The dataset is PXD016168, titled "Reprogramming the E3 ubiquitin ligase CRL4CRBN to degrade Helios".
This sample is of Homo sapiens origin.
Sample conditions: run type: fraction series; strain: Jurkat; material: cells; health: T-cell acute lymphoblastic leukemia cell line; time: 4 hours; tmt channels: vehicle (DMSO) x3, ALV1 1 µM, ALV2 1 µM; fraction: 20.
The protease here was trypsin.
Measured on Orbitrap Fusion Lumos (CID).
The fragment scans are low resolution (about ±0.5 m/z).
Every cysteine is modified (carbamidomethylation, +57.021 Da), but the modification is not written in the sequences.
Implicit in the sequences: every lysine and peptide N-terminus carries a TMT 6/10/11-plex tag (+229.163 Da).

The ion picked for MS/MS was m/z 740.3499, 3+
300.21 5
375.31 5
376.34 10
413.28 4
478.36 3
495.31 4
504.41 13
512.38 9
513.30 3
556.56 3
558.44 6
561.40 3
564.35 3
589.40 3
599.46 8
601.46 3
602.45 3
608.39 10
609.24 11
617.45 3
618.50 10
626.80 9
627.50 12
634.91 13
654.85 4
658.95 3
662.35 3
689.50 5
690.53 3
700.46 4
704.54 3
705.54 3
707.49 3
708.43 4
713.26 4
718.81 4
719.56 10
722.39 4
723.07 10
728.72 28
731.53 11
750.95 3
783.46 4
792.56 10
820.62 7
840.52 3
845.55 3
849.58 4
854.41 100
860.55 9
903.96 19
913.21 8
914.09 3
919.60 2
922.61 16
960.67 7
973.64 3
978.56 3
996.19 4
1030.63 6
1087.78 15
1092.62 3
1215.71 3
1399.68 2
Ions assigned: y1 +K 376.34 | y2 +Q 504.41 | y3 +N 618.50 | y4 +T 719.56 | y5 +T 820.62 | y7++ +CM[Oxidation] 564.35 | b4 558.44 | b5 +M 689.50 | b7 +CE 978.56 | b8 +N 1092.62 | b9++ +C 626.80 | b10 +M[Oxidation] 1399.68 | b10++ 700.46 | b11++ +T 750.95 | b14++ +TNQ 922.61 | y3-NH3 601.46 | b12-H2O++ 792.56
Best hit: SGAIMCENCM[Oxidation]TTNQK - fairly high
Calculated mass: 2218.0256 Da; Precursor error: +1.0 ppm; Share of listed intensity explained: 23%; Backbone bonds with an ion: 10 of 14; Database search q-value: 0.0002; From protein: Transcriptional repressor p66-alpha (GATAD2A, Q86YP4); Species: Homo sapiens; Measured neutral mass: 2218.028 Da; Order not fixed by the main ion series: S1-I4, C6-E7